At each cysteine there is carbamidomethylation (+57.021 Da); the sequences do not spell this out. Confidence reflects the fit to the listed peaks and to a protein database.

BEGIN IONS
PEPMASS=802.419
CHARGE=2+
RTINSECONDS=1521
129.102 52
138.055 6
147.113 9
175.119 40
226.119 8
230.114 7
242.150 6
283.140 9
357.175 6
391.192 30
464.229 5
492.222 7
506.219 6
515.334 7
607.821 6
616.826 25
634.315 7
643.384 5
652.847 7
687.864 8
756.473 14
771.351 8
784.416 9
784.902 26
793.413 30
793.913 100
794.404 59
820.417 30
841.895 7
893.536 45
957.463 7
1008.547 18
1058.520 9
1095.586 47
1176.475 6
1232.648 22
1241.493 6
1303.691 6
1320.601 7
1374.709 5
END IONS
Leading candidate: QTAAHSDHLQQVLR
Match confidence: confident, 99%
Close rivals: none
Molecular formula: C67H110N24O22
Explained intensity: 57%
Backbone bonds with an ion: 10 of 13
Protein: MICOS complex subunit MIC60 (DPMN_163049, A0A9D4EQH3)
Position in protein: 532-545
Protein's organism: Dreissena polymorpha
Ions assigned: 175.119: y1+, 230.114: b2+, 242.150: int. LQ, 283.140: b3-H2O+, 492.222: b5-NH3+, 515.334: y4+, 607.821: y10-H2O++, 616.826: y10++, 643.384: y5+, 687.864: y12++, 756.473: y6+, 793.413: prec-H2O++, 793.913: prec-NH3++, 893.536: y7+, 1008.547: y8+, 1095.586: y9+, 1232.648: y10+, 1303.691: y11+, 1374.709: y12+

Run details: The sample is from Dreissena polymorpha. Proteins were proteolysed with trypsin. Measured on Q Exactive.